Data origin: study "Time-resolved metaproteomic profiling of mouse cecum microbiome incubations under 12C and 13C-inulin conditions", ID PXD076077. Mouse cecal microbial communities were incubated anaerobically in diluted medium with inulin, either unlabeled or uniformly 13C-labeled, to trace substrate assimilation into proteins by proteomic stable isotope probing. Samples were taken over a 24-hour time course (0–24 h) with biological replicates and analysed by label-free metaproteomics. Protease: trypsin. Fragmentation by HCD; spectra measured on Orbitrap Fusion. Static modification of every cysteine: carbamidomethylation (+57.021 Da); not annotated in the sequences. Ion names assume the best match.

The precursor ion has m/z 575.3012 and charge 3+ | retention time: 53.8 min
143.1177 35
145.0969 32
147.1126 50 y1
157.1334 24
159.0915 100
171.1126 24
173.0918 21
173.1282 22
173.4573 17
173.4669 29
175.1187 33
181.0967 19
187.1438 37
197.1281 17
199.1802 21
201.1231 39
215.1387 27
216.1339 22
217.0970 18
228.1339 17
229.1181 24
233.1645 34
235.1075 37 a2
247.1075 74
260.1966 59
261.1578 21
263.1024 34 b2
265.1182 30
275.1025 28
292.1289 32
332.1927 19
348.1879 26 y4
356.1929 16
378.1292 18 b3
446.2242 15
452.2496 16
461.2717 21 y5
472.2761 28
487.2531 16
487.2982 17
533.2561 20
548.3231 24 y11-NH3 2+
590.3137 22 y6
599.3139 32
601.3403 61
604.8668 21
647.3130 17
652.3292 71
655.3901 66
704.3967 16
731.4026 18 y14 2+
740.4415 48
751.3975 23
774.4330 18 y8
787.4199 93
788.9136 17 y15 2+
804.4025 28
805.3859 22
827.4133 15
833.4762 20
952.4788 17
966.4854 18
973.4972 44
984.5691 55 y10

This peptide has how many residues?
Its length is 16 residues.

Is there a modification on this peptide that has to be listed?
Modifications to report: none.

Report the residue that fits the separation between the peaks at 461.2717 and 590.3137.
The distance between the peaks is 129.0420, which fits the residue mass of glutamate (E), 129.0426.

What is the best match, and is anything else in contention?
1) FDDFSKPLAIEIGSGK (99%)

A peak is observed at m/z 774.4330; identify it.
The signal at m/z 774.4330 is annotated y8: the last 8 residues (AIEIGSGK), charge 1+.